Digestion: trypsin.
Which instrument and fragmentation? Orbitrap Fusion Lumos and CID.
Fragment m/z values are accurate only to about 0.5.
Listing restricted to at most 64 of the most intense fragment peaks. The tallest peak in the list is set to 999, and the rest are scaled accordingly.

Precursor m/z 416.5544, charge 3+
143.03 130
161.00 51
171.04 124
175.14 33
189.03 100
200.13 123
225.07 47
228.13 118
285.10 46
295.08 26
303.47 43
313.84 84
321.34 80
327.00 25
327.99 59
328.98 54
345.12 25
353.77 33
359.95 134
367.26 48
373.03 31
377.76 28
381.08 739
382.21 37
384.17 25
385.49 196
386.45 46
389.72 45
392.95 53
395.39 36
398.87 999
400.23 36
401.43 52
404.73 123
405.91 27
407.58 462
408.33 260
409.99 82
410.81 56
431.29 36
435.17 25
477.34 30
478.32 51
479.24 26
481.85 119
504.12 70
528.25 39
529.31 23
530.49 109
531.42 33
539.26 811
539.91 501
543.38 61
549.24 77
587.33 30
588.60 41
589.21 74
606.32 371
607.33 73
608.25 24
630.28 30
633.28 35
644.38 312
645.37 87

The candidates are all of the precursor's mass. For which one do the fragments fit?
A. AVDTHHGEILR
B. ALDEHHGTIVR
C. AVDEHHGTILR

Option A, AVDTHHGEILR.

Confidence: almost certain, 98%
Interpreted peaks:
a2	143.03
b2	171.04
y1	175.14
b7²⁺ or y9³⁺	359.95
y3	401.43
y8²⁺	481.85
y4 or y9-H2O²⁺	530.49
y9²⁺	539.26
y5	587.33